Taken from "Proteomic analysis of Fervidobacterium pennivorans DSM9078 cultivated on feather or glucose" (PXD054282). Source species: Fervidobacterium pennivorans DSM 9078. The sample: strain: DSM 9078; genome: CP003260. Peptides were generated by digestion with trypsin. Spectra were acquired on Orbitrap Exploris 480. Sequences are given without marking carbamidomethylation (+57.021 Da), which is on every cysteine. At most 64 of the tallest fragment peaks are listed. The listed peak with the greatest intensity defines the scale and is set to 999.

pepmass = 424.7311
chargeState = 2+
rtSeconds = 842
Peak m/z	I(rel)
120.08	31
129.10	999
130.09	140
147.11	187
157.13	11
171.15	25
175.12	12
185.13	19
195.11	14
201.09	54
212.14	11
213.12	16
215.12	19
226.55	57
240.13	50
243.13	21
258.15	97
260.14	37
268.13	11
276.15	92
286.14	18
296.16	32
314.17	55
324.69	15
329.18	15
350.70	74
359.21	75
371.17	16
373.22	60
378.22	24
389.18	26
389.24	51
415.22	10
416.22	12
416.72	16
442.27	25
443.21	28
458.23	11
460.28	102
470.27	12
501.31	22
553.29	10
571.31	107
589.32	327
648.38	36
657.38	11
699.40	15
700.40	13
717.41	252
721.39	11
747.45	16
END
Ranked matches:
* MKEALEK	99%
Mods: none
Formula: C36H65N9O12S
Theoretical neutral mass: 847.4473 Da
Mass error: +0.4 ppm
Share of listed intensity explained: 83%
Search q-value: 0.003
Peak annotations: 147.11 y1 | 276.15 y2 | 389.24 y3 | 460.28 y4 | 589.32 y5 | 717.41 y6 | 359.21 y6^2 | 260.14 b2 | 389.18 b3 | 129.10 y1-18 | 130.09 y1-17 | 258.15 y2-18 | 442.27 y4-18 | 571.31 y5-18 | 699.40 y6-18 | 350.70 y6-17^2 | 371.17 b3-18 | 157.13 internal-AL-28 | 185.13 internal-AL | 201.09 internal-EA | 243.13 internal-LE | 296.16 internal-EAL-18 | 314.17 internal-EAL | 329.18 internal-KEA